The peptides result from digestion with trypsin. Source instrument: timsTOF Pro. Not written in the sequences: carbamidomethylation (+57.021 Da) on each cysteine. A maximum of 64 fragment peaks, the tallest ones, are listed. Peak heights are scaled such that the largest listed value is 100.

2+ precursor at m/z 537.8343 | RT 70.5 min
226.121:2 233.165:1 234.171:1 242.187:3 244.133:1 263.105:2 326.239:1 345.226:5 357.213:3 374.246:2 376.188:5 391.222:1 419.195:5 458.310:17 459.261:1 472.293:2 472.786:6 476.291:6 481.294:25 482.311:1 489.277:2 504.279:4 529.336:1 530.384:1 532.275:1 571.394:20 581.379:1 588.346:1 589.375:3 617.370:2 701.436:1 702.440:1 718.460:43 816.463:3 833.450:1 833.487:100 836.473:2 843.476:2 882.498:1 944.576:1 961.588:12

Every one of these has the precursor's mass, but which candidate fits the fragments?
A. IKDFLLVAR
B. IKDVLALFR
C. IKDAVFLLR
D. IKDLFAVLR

A. The b and y ion matches total 11 for A, 6 for B, 6 for C and 8 for D.

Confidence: confident, 99%
Matched peaks:
345.226: y3
458.310: y4
571.394: y5
718.460: y6
833.487: y7
961.588: y8
481.294: y8++
242.187: b2
357.213: b3
504.279: b4
617.370: b5
701.436: y6-NH3
816.463: y7-NH3
472.293: y8-H2O++
472.786: y8-NH3++
244.133: b4-NH3++
476.291: a4
589.375: a5
263.105: DF internal
374.246: FLL internal
376.188: DFL internal